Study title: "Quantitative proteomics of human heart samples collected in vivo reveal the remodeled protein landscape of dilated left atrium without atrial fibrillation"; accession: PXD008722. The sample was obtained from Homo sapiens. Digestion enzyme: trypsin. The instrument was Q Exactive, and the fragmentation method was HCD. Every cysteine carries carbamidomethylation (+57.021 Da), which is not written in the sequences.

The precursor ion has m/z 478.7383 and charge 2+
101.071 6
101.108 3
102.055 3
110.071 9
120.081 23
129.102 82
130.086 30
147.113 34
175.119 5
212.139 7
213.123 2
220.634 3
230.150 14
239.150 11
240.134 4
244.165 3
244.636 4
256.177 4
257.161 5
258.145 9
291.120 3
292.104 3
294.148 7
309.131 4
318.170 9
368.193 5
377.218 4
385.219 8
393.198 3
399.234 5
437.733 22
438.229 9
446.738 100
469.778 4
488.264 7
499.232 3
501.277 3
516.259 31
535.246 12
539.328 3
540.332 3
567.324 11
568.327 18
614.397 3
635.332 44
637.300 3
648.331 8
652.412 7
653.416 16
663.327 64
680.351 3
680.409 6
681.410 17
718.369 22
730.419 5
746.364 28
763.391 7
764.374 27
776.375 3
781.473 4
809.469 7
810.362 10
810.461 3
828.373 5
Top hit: VREMFM[+15.9949]K
Confidence: firm
PTMs: oxidation on M6; Elemental formula: C41H69N11O11S2; Calculated monoisotopic mass: 955.4619 Da; Error: +0.1 ppm; Bond coverage: 5 of 6; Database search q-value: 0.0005; Protein: NADH dehydrogenase [ubiquinone] 1 alpha subcomplex subunit 6 (NDUFA6, P56556); Location: 63-69; Taxon: Homo sapiens; Measured neutral mass: 955.462 Da; Residues whose order the peaks leave open: V1-R2
What each peak is:
ion	m/z
imm K	101.11
imm E	102.06
imm F	120.08
y1-H2O	129.10
y1-NH3	130.09
y1	147.11
y2-CH4SO	230.15
b2-NH3	239.15
b2	256.18
y2	294.15
b3-NH3	368.19
y3-CH4SO	377.22
b3	385.22
parent-CH4SO++	446.74
a4	488.26
b4-NH3	499.23
b4	516.26
a5	635.33
y5-CH4SO	637.30
b5	663.33
b6-CH4SO	746.36
b6	810.36